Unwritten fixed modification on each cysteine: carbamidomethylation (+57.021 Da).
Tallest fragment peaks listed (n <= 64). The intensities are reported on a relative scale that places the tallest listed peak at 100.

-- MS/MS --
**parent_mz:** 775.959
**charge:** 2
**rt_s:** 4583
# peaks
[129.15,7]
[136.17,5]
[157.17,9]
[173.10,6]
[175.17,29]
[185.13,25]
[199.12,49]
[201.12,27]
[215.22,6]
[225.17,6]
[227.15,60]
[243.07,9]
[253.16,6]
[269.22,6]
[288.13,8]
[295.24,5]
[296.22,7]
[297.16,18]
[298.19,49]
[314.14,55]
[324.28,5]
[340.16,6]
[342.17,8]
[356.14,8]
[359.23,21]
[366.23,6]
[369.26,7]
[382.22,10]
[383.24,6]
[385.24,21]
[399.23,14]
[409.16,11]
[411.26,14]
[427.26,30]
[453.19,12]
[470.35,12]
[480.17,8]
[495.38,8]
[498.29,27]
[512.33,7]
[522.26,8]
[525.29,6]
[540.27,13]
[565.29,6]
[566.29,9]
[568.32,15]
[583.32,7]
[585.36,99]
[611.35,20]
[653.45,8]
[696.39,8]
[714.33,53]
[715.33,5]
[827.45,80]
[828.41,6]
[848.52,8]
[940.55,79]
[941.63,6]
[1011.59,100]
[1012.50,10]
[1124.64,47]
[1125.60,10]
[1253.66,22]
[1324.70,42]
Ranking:
1) LLAELALLEPEALR (99%)
Mods: none
Calculated monoisotopic mass: 1549.9079 Da
Share of listed intensity explained: 72%
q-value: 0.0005
Peak labels:
m/z 157.17: y1-H2O
m/z 175.17: y1
m/z 199.12: a2
m/z 227.15: b2
m/z 288.13: y2
m/z 298.19: b3
m/z 342.17: y3-NH3
m/z 359.23: y3
m/z 399.23: a4
m/z 409.16: b4-H2O
m/z 427.26: b4
m/z 470.35: y4-H2O
m/z 512.33: a5
m/z 522.26: b5-H2O
m/z 540.27: b5
m/z 568.32: y5-NH3
m/z 583.32: a6
m/z 585.36: y5
m/z 611.35: b6
m/z 696.39: y6-H2O
m/z 714.33: y6
m/z 715.33: y6 13C
m/z 827.45: y7
m/z 828.41: y7 13C
m/z 940.55: y8
m/z 941.63: y8 13C
m/z 1011.59: y9
m/z 1012.50: y9 13C
m/z 1124.64: y10
m/z 1125.60: y10 13C
m/z 1253.66: y11
m/z 1324.70: y12

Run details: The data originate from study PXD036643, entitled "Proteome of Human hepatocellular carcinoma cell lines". Material from Homo sapiens was analysed. Sample details: run type: fraction series; strain: HCCLM3; material: cultured cells; health: hepatocellular carcinoma; medium: DMEM with 10% fetal bovine serum; extract: whole-cell lysate tryptic peptides, high-pH reversed-phase fractionated; fraction: 6. The enzyme used for digestion was trypsin. Instrument used: Q Exactive HF. Fragmentation used: HCD. Expect fragment mass errors of up to 0.5 m/z.